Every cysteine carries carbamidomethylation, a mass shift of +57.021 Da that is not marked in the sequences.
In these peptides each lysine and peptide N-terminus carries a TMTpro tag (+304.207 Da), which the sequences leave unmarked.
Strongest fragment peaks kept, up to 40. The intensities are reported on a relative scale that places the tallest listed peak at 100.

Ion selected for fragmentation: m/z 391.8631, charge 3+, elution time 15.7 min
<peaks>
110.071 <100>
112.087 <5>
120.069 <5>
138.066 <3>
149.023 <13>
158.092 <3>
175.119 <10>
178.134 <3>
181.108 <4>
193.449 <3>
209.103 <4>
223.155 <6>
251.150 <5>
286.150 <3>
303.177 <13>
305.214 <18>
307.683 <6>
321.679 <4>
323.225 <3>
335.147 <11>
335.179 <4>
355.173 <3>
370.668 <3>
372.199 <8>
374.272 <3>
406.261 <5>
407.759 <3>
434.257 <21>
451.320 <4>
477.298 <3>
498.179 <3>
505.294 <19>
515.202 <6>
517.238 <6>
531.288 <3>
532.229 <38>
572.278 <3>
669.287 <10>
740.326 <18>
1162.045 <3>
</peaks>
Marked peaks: Imm-H (110.071); Imm-R-NH3 (112.087); y1-NH3 (158.092); y1 (175.119); internal-AH-CO (181.108); internal-AH (209.103); tag ion (305.214); b3 2+ (321.679); y5 2+ (335.147); y3-NH3 (355.173); y6 2+ (370.668); y3 (372.199); a1 (406.261); b1 (434.257); a2 (477.298); b2 (505.294); y4-NH3 (515.202); y4 (532.229); y5 (669.287); y6 (740.326)
Putative IDs:
- EAHCQS[-18.0106]R (confidence 0.80)
- EAHCS[-18.0106]QR (confidence 0.10)
The order of two neighbouring residues is in doubt.

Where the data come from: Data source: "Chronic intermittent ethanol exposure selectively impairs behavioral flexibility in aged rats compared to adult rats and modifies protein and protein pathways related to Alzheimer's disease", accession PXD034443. The sample was prepared from Rattus norvegicus. Experimental condition: material: hippocampus; time: aged (70 weeks old at start); extract: phosphopeptide enrichment; tmt mix: ethanol gavage and water gavage rats; fraction: 11. Protein cleavage by trypsin. The instrument in this experiment was Q Exactive HF.